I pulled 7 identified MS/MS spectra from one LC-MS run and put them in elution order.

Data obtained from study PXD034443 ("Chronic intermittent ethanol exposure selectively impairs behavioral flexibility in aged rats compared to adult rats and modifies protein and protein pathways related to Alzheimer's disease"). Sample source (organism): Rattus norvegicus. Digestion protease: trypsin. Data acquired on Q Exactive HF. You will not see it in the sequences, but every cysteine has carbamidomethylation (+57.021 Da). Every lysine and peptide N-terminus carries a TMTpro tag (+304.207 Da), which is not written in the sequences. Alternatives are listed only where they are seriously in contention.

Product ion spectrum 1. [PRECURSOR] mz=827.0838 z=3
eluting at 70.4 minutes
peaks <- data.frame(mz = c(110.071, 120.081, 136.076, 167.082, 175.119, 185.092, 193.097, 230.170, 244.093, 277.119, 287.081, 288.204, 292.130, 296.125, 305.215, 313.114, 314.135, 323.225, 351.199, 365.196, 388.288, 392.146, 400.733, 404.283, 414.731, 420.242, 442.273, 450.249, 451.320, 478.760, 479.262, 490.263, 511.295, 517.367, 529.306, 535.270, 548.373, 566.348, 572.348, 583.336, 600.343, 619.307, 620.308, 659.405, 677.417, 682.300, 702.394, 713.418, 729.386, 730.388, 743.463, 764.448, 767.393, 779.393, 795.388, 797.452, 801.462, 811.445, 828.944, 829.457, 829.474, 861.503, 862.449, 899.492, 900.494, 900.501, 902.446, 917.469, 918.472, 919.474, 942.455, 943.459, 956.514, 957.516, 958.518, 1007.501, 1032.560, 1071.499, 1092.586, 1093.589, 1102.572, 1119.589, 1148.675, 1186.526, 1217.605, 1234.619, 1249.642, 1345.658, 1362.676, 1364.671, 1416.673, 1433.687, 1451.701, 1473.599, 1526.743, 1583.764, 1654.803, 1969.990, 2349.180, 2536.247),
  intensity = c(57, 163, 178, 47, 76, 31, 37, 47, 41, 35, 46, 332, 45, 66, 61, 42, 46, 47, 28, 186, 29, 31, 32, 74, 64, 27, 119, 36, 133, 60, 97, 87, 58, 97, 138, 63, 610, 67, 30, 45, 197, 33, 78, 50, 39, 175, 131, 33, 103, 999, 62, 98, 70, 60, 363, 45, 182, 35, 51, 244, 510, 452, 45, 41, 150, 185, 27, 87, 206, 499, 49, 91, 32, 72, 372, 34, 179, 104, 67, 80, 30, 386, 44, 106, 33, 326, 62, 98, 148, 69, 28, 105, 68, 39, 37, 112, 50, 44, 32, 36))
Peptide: HSAEVAGYQDSIGQLESDLR
Assignment confidence: almost certain, 99%
Error: -0.6 ppm; Precursor neutral mass: 2478.230 Da
Fragment assignments: 110.071 is imm H, 136.076 is imm Y, 175.119 is y1+, 288.204 is y2+, 292.130 is int(AGY), 305.215 is tag ion, 365.196 is b4++, 414.731 is b5++, 442.273 is b1+, 450.249 is b6++, 478.760 is b7++, 490.263 is y4+, 511.295 is b2-H2O+, 529.306 is b2+, 572.348 is a3+, 600.343 is b3+, 619.307 is y5+, 729.386 is b4+, 899.492 is b6+, 917.469 is y8+, 956.514 is b7+

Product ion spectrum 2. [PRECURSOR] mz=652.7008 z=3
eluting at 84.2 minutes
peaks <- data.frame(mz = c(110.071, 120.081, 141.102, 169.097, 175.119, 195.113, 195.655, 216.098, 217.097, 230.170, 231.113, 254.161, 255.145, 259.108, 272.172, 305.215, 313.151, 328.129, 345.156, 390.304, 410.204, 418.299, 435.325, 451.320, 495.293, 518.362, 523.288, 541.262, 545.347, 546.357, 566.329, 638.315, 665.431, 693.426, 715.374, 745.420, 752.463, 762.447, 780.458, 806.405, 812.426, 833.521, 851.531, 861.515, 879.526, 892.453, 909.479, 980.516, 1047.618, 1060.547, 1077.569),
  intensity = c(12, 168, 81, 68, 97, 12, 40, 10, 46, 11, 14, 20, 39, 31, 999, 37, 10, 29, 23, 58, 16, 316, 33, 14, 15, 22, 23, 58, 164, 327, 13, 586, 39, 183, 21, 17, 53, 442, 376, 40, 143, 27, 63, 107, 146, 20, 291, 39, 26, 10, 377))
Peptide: IQFSVPAPPSQLDPR
Assignment confidence: almost certain, 99%
Error: +0.2 ppm; Precursor neutral mass: 1955.081 Da
Fragment assignments: 120.081 is imm F, 141.102 is int(PA-CO), 169.097 is int(PA), 175.119 is y1+, 195.113 is int(PP), 216.098 is int(SQ), 254.161 is y2-H2O+, 255.145 is y2-NH3+, 272.172 is y2+, 305.215 is tag ion, 313.151 is int(PSQ), 390.304 is a1+, 410.204 is int(PPSQ), 418.299 is b1+, 518.362 is a2+, 523.288 is int(PPSQL), 541.262 is int(PSQLD), 546.357 is b2+, 638.315 is int(PPSQLD), 665.431 is a3+, 693.426 is b3+, 715.374 is y6+, 752.463 is a4+, 762.447 is b4-H2O+, 780.458 is b4+, 812.426 is y7+, 851.531 is a5+, 861.515 is b5-H2O+, 879.526 is b5+, 892.453 is y8-NH3+, 909.479 is y8+, 980.516 is y9+, 1047.618 is b7+, 1060.547 is y10-NH3+, 1077.569 is y10+

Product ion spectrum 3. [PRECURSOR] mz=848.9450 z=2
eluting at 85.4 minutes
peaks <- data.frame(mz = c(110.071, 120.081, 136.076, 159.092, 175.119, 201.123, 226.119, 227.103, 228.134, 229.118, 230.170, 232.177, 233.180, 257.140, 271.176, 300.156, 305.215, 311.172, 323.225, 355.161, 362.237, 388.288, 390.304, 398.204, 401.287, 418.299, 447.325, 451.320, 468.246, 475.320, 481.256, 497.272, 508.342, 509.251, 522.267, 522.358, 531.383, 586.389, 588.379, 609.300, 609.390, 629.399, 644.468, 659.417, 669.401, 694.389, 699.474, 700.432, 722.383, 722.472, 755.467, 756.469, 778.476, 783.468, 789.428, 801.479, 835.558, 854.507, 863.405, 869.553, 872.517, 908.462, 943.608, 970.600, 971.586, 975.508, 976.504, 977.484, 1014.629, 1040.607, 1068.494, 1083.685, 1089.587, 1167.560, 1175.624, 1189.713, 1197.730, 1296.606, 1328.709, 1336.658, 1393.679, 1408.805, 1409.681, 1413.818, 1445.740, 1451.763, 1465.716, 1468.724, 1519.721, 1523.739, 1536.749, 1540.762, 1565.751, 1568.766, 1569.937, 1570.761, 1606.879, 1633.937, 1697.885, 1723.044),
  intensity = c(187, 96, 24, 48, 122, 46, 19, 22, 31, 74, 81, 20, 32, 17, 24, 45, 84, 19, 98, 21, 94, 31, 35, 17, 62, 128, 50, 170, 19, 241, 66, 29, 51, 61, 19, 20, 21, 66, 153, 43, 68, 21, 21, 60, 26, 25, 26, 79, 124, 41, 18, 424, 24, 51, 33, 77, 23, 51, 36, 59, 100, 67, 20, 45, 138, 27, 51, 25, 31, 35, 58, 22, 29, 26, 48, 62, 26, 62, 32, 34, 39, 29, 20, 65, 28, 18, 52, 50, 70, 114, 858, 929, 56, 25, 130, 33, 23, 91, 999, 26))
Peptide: GCSIWCVELIR
Assignment confidence: highly likely, 90%
Error: -0.4 ppm; Precursor neutral mass: 1695.875 Da
Fragment assignments: 159.092 is imm W, 175.119 is y1+, 271.176 is y2-NH3+, 305.215 is tag ion, 362.237 is b1+, 401.287 is y3+, 522.267 is b2+, 609.300 is b3+, 629.399 is y5+, 694.389 is a4+, 722.383 is b4+, 789.428 is y6+, 908.462 is b5+, 975.508 is y7+, 1068.494 is b6+, 1167.560 is b7+, 1175.624 is y9+, 1296.606 is b8+, 1409.681 is b9+

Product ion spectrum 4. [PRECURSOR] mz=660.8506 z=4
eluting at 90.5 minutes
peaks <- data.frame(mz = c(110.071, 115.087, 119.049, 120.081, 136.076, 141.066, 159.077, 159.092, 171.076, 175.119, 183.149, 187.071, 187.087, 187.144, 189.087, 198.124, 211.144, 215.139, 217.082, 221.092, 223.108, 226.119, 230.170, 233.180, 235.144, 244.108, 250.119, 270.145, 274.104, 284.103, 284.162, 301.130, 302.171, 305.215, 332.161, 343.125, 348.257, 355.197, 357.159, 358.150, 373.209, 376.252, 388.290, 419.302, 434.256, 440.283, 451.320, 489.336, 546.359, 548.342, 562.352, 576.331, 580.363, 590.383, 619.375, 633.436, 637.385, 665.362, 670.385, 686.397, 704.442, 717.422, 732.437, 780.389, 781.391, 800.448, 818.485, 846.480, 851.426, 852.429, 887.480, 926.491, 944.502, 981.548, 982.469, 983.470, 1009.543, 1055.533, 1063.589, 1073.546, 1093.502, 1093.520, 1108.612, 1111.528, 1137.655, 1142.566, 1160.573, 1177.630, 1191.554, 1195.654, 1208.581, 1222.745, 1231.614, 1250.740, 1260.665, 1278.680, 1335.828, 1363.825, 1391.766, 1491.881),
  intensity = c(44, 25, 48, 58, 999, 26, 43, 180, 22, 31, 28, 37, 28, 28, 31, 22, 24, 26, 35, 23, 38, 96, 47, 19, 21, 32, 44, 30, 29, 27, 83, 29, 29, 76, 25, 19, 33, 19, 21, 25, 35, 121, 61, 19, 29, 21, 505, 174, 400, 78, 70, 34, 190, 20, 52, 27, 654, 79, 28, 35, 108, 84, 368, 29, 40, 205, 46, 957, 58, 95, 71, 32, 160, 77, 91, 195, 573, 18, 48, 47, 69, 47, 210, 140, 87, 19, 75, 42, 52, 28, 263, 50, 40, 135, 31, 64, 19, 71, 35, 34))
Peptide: ALGWNYVSTLASEGSYGEK
Assignment confidence: almost certain, 99%
Error: +0.2 ppm; Precursor neutral mass: 2639.373 Da
Fragment assignments: 136.076 is imm Y, 141.066 is int(AS-H2O), 159.077 is int(AS), 159.092 is imm W, 171.076 is int(ST-H2O), 187.071 is int(EG), 187.144 is int(TL-CO), 189.087 is int(ST), 215.139 is int(TL), 217.082 is int(SE), 221.092 is int(YG), 244.108 is int(GW), 274.104 is int(SEG), 284.162 is int(STL-H2O), 301.130 is int(WN), 302.171 is int(STL), 305.215 is tag ion, 348.257 is a1+, 358.150 is int(GWN), 373.209 is int(STLA), 376.252 is b1+, 451.320 is y1+, 489.336 is b2+, 546.359 is b3+, 562.352 is y2-H2O+, 580.363 is y2+, 619.375 is y3-H2O+, 637.385 is y3+, 704.442 is a4+, 732.437 is b4+, 800.448 is y4+, 818.485 is a5+, 846.480 is b5+, 887.480 is y5+, 926.491 is y6-H2O+, 944.502 is y6+, 981.548 is a6+, 1009.543 is b6+, 1055.533 is y7-H2O+, 1073.546 is y7+, 1108.612 is b7+, 1142.566 is y8-H2O+, 1160.573 is y8+, 1177.630 is b8-H2O+, 1195.654 is b8+, 1231.614 is y9+, 1278.680 is b9-H2O+, 1391.766 is b10-H2O+

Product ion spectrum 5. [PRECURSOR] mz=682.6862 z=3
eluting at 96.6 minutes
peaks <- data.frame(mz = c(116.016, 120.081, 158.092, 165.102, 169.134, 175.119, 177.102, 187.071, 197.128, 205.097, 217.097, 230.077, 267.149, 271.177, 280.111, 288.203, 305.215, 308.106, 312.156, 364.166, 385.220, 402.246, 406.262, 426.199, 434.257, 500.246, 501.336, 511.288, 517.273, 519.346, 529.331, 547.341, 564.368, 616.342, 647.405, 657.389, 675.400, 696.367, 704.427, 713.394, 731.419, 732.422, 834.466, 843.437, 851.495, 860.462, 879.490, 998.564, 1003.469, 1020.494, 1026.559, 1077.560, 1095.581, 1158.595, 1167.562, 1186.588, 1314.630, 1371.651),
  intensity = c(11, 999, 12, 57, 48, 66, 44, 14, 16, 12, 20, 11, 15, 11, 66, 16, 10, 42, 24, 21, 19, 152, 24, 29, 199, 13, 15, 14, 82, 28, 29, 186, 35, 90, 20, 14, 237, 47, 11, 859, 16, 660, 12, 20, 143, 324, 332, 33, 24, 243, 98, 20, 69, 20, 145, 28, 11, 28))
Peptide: EIQGFFCFPVDNLR
Assignment confidence: almost certain, 99%
Error: +0.1 ppm; Precursor neutral mass: 2045.037 Da
Fragment assignments: 120.081 is imm F, 158.092 is y1-NH3+, 169.134 is int(PV-CO), 175.119 is y1+, 177.102 is int(GF-CO), 197.128 is int(PV), 205.097 is int(GF), 230.077 is int(DN), 271.177 is y2-NH3+, 280.111 is int(FC-CO), 288.203 is y2+, 305.215 is tag ion, 308.106 is int(FC), 312.156 is int(PVD), 385.220 is y3-NH3+, 402.246 is y3+, 406.262 is a1+, 426.199 is int(PVDN), 434.257 is b1+, 500.246 is y4-NH3+, 517.273 is y4+, 519.346 is a2+, 529.331 is b2-H2O+, 547.341 is b2+, 616.342 is y5+, 647.405 is a3+, 657.389 is b3-H2O+, 675.400 is b3+, 696.367 is y6-NH3+, 704.427 is a4+, 713.394 is y6+, 732.422 is b4+, 843.437 is y7-NH3+, 851.495 is a5+, 860.462 is y7+, 879.490 is b5+, 998.564 is a6+, 1003.469 is y8-NH3+, 1020.494 is y8+, 1026.559 is b6+, 1158.595 is a7+, 1167.562 is y9+, 1186.588 is b7+, 1314.630 is y10+, 1371.651 is y11+

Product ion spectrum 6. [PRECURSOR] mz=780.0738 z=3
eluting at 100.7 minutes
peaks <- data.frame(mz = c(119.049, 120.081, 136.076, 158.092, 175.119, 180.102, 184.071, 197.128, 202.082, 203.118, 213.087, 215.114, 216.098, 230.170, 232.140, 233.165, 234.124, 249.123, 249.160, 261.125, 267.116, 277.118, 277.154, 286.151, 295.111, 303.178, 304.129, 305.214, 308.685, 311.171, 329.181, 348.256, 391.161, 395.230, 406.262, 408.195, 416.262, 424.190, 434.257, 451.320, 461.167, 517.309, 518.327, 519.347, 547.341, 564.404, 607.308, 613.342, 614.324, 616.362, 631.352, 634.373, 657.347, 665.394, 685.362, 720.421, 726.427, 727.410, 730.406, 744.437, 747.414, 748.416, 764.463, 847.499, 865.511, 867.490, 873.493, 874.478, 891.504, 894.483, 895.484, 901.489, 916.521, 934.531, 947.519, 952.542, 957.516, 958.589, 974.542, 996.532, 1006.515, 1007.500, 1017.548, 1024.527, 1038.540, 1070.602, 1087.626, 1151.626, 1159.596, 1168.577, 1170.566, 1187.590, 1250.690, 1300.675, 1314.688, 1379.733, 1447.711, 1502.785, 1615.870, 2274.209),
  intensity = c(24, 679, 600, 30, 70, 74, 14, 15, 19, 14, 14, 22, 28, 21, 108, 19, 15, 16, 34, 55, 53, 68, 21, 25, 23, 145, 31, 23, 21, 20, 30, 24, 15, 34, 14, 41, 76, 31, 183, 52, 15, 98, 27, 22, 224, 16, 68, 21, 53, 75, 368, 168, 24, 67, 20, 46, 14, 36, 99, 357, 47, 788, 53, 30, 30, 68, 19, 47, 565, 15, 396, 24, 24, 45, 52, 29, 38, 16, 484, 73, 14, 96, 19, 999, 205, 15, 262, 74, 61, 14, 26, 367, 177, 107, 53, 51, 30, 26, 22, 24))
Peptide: EISNFEYLM[Oxidation]FLNTIAGR
Assignment confidence: almost certain, 99%
Error: -0.2 ppm; Precursor neutral mass: 2337.200 Da
Fragment assignments: 120.081 is imm F, 136.076 is imm Y, 158.092 is y1-NH3+, 175.119 is y1+, 184.071 is int(SN-H2O), 202.082 is int(SN), 215.114 is y2-NH3+, 216.098 is int(NT), 232.140 is y2+, 249.123 is int(FE-CO), 249.160 is int(YL-CO), 261.125 is int(LM[Oxidation]), 267.116 is int(M[Oxidation]F-CO), 277.118 is int(FE), 277.154 is int(YL), 286.151 is y3-NH3+, 295.111 is int(M[Oxidation]F), 303.178 is y3+, 305.214 is tag ion, 311.171 is int(LNT-H2O), 329.181 is int(LNT), 391.161 is int(NFE), 406.262 is a1+, 408.195 is int(LM[Oxidation]F), 416.262 is y4+, 424.190 is int(YLM[Oxidation]), 434.257 is b1+, 517.309 is y5+, 519.347 is a2+, 547.341 is b2+, 613.342 is y6-H2O+, 614.324 is y6-NH3+, 616.362 is b3-H2O+, 631.352 is y6+, 634.373 is b3+, 720.421 is a4+, 726.427 is y7-H2O+, 727.410 is y7-NH3+, 730.406 is b4-H2O+, 744.437 is y7+, 748.416 is b4+, 867.490 is a5+, 873.493 is y8-H2O+, 874.478 is y8-NH3+, 891.504 is y8+, 895.484 is b5+, 974.542 is y9-CH4SO+, 996.532 is a6+, 1006.515 is b6-H2O+, 1007.500 is b6-NH3+, 1024.527 is b6+, 1038.540 is y9+, 1087.626 is y10-CH4SO+, 1151.626 is y10+, 1159.596 is a7+, 1170.566 is b7-NH3+, 1187.590 is b7+, 1250.690 is y11-CH4SO+, 1300.675 is b8+, 1314.688 is y11+, 1379.733 is y12-CH4SO+, 1447.711 is b9+

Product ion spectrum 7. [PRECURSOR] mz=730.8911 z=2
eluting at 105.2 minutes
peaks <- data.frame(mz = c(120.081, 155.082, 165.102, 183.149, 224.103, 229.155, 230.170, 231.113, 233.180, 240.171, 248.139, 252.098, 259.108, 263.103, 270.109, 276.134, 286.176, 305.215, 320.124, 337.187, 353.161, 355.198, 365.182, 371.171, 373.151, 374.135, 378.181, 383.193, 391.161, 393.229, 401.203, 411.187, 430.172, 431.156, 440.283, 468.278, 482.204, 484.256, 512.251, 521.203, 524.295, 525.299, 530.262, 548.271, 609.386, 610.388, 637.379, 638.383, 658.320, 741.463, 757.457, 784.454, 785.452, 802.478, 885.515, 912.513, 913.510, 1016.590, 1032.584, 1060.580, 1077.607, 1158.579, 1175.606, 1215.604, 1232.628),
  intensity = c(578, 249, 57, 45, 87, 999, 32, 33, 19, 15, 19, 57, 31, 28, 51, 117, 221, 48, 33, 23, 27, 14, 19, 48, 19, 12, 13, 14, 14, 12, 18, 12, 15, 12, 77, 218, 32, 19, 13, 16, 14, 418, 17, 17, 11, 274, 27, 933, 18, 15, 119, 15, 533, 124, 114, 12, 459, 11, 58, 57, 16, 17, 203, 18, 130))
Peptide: YGIFQFDGPL
Assignment confidence: almost certain, 99%
Error: +0.3 ppm; Precursor neutral mass: 1459.768 Da
Fragment assignments: 120.081 is imm F, 155.082 is int(GP), 229.155 is y2+, 248.139 is int(FQ-CO), 263.103 is int(FD), 270.109 is int(DGP), 276.134 is int(FQ), 286.176 is y3+, 305.215 is tag ion, 320.124 is int(FDG), 383.193 is y4-H2O+, 391.161 is int(QFD), 401.203 is y4+, 440.283 is a1+, 468.278 is b1+, 525.299 is b2+, 530.262 is y5-H2O+, 548.271 is y5+, 610.388 is a3+, 638.383 is b3+, 658.320 is y6-H2O+, 757.457 is a4+, 785.452 is b4+, 885.515 is a5+, 913.510 is b5+, 1032.584 is a6+, 1060.580 is b6+, 1158.579 is b7-NH3+, 1175.606 is b7+, 1215.604 is b8-NH3+, 1232.628 is b8+